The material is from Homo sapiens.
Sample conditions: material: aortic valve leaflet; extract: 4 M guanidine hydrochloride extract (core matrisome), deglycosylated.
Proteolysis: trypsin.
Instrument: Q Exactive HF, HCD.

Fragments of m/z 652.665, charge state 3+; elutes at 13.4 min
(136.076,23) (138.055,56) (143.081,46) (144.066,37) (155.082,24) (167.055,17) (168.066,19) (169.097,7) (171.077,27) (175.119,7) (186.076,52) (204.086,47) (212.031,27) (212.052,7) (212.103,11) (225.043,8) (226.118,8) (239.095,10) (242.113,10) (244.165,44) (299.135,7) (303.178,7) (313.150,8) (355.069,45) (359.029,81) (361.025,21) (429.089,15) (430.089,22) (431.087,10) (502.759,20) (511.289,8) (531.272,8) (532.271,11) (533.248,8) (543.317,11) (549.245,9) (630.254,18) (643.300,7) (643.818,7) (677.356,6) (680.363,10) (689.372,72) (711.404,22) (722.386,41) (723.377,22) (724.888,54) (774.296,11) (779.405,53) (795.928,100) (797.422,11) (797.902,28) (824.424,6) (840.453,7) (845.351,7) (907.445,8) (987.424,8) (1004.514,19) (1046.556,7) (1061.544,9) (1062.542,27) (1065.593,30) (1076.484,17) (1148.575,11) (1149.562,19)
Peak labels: 244.17 = y2 +PK, 543.32 = y5 +PTT, 711.40 = y7 +PA, 840.45 = y8 +E, 1065.59 = y10 +PK, 689.37 = y13 2+ +PNT, 724.89 = y14 2+ +A, 143.08 = b2 +AA, 680.36 = y13-H2O 2+, 138.06 = oxonium HexNAc fragment, 144.07 = oxonium HexNAc fragment, 168.07 = oxonium HexNAc-2H2O, 186.08 = oxonium HexNAc-H2O, 204.09 = oxonium HexNAc, 795.93 = Y0 2+, 169.10 = int. AP, 212.10 = int. PN, 313.15 = int. PNT
Proposed sequence: AAAPNTPKEPAPTTPK + O-linked sugar of composition HexNAc1Hex1 (+365.132 Da) (site open) [probable]
Measured neutral mass: 1954.973 Da